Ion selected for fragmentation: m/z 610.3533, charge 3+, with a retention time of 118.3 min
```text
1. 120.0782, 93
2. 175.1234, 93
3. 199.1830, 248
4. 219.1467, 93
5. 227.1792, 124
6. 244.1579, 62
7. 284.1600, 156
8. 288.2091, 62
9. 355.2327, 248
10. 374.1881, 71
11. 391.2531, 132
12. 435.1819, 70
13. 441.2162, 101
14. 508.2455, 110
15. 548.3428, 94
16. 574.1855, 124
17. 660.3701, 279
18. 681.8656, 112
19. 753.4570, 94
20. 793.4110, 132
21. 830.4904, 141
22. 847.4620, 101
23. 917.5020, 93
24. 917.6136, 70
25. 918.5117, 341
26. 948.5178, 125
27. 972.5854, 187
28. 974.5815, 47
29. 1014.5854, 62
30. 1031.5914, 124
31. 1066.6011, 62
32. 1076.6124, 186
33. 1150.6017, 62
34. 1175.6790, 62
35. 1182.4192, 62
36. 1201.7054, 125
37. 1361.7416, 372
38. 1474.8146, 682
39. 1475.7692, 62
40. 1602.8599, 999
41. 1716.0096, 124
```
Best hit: LLQIDAVKTEVEVLMK
Estimated confidence: 90%
PTMs: none; Chemical formula: C82H145N19O25S; Error: +0.1 ppm; Explained intensity: 49%; Cleavages seen: 7 of 15; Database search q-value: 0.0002; Protein: Saposin B-type domain-containing protein (D915_011126, A0A4E0QUU1); Taxon: Fasciola hepatica; Order not fixed by the main ion series: D5-A6, E10-K16
Assignments: 199.1830 (a2) | 227.1792 (b2) | 355.2327 (b3) | 753.4570 (b7) | 847.4620 (y7) | 948.5178 (y8) | 1076.6124 (y9) | 1175.6790 (y10) | 1361.7416 (y12) | 1474.8146 (y13) | 1602.8599 (y14)

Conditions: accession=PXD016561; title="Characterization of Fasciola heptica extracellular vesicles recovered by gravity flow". The biological material was derived from Fasciola hepatica. Sample conditions: material: extracellular vesicles from excretory-secretory products; time: adult stage, 5 h culture; extract: gravity flow dialysis isolation. Enzyme: trypsin.